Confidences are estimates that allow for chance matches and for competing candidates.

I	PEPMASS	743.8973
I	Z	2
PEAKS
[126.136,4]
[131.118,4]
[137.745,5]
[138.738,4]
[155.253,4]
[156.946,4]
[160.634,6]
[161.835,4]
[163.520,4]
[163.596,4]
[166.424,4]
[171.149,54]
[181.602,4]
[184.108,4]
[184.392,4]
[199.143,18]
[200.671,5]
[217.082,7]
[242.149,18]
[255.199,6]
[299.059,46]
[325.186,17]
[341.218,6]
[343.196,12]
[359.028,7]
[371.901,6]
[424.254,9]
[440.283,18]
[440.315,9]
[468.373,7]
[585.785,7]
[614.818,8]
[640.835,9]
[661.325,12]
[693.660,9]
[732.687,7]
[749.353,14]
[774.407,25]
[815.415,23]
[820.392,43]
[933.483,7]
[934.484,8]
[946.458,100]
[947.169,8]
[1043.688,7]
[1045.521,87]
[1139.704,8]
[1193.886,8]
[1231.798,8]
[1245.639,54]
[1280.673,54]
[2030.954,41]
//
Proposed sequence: IQTVVGDLATQGER
Estimated probability: 90%
Runners-up: none
Monoisotopic mass: 1485.7787 Da
Precursor mass error: +0.9 ppm
Bond coverage: 6 of 13
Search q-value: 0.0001
Measured neutral mass: 1485.780 Da
What each peak is: internal VV-CO (171.149) | internal VV (199.143) | b2 (242.149) | b3-H2O (325.186) | b3 (343.196) | b4-H2O (424.254) | y6 (661.325) | y7 (774.407) | y9 (946.458) | y10 (1045.521) | y12 (1245.639)

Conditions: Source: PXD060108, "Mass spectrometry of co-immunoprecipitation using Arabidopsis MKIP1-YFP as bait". Origin (species): Arabidopsis thaliana. Conditions of this sample: strain: Col-0; extract: anti-YFP co-immunoprecipitate. The digesting enzyme was trypsin. The experiment used Q Exactive as its mass spectrometer. These are deconvoluted peaks, so an ion of higher charge, the precursor included, can appear at its 1+ m/z.